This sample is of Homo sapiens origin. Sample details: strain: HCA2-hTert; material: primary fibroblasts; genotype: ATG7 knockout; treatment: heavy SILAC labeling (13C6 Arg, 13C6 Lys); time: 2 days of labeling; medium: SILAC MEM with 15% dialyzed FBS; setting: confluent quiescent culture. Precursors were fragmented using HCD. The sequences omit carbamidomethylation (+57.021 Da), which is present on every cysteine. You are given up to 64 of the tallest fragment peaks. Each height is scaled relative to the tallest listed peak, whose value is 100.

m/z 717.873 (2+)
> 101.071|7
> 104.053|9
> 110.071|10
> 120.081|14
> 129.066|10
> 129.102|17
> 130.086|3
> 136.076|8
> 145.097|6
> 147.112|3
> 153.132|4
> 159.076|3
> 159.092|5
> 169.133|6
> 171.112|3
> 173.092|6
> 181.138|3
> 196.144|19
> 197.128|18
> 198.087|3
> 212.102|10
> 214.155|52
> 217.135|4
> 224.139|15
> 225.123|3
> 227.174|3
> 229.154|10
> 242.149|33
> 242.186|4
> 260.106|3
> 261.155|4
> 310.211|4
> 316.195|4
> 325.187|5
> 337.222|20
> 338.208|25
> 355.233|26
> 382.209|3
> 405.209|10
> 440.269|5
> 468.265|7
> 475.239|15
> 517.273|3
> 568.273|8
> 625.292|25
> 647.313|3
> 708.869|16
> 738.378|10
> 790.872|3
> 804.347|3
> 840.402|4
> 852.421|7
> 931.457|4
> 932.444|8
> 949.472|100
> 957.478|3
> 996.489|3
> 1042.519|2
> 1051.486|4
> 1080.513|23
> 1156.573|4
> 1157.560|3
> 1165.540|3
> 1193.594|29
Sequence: QILMPNIGYGSNK - secure, 99%
Modified residues: none; Elemental formula: C63H103N17O19S; Theoretical neutral mass: 1433.7337 Da; Bonds covered: 10 of 12; From protein: Large ribosomal subunit protein eL32 (RPL32, P62910); Species: Homo sapiens; Order taken from the database: Q1-I2, G10-S11
Peaks accounted for: [(101.071, "a1"), (104.053, "immonium M"), (129.102, "y1-H2O"), (130.086, "y1-NH3"), (136.076, "immonium Y"), (147.112, "y1"), (171.112, "int IG"), (212.102, "int PN"), (214.155, "a2"), (224.139, "b2-H2O"), (225.123, "b2-NH3"), (227.174, "int IL"), (242.149, "b2"), (261.155, "y2"), (325.187, "int PNI"), (337.222, "b3-H2O"), (338.208, "b3-NH3"), (355.233, "b3"), (382.209, "int PNIG"), (405.209, "y4"), (468.265, "b4-H2O"), (475.239, "y9²⁺"), (568.273, "y5"), (625.292, "y6"), (708.869, "parent-H2O²⁺"), (738.378, "y7"), (852.421, "y8"), (931.457, "y9-H2O"), (932.444, "y9-NH3"), (949.472, "y9"), (1080.513, "y10"), (1156.573, "b11-H2O"), (1157.560, "b11-NH3"), (1193.594, "y11")]